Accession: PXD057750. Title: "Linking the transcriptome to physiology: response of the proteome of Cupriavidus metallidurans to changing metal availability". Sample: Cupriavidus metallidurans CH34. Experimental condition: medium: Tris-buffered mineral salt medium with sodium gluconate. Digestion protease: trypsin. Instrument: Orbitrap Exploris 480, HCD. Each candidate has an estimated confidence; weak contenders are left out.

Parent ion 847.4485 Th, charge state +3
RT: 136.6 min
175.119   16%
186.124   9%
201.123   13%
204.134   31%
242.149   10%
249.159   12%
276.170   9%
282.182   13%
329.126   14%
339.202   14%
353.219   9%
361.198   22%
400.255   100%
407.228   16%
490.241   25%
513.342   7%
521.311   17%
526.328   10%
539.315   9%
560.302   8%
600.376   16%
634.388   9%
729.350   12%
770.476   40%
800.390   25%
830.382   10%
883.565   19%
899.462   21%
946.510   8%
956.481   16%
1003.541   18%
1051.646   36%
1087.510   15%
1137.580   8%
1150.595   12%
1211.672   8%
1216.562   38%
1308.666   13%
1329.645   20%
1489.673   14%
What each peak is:
204.134 → y_2+ +GK
400.255 → y_4+ +PV
513.342 → y_5+ +I
600.376 → y_6+ +S
770.476 → y_8+ +GI
883.565 → y_9+ +L
1051.646 → y_11+ +PA
526.328 → y_11++
1211.672 → y_12+ +C(+57.02)
729.350 → b_6+
800.390 → b_7+ +A
899.462 → b_8+ +V
956.481 → b_9+ +G
1087.510 → b_10+ +M
1216.562 → b_11+ +E
1329.645 → b_12+ +L
1489.673 → b_13+ +C(+57.02)
186.124 → y_2-H2O+
249.159 → a_2+
201.123 → internal-TV
242.149 → internal-ALG
282.182 → internal-PAL
329.126 → internal-C(+57.02)PA
339.202 → internal-PALG
539.315 → internal-PALGIS
Putative peptide: LYDTVHAVGMELC(+57.02)PALGISIPVGK
Reliability: very strong, 99%
Alternatives: none found
Modifications: carbamidomethylation on C13
Chemical formula: C114H186N28O33S2
Intensity explained: 72%
Source protein: Phosphoribosylformylglycinamidine synthase (purL, Q1LM77)
Residues: 780-803